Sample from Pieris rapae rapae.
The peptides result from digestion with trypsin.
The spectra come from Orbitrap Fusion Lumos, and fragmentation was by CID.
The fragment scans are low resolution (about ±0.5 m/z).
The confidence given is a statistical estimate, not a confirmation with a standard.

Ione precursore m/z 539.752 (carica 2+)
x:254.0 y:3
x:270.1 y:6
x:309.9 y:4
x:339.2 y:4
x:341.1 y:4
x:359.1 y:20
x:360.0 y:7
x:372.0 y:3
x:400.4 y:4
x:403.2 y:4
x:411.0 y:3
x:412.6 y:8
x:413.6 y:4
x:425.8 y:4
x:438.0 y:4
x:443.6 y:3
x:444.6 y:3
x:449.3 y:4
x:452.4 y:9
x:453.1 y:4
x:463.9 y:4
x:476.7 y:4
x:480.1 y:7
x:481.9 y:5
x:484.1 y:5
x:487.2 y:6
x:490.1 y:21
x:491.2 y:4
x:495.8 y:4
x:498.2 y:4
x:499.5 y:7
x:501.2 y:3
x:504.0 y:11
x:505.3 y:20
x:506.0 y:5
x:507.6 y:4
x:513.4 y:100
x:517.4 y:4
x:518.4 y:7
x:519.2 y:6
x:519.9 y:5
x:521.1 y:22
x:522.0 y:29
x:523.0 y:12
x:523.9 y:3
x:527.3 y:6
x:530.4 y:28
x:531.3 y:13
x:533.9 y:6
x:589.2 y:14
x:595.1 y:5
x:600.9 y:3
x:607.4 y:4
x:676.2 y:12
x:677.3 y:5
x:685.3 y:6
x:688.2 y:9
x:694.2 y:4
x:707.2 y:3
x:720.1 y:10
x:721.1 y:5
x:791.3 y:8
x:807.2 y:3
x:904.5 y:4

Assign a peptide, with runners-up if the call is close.
SSLDWMPSR
Probability correct: 99%

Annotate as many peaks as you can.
{"y3": 359.1, "y4": 490.1, "y5": 676.2, "y6": 791.3, "b4": 403.2, "b5": 589.2, "b6": 720.1, "b3-H2O": 270.1, "precursor-H2O++": 530.4, "y3 isotope": 360.0, "y4 isotope": 491.2, "y5 isotope": 677.3, "b6 isotope": 721.1}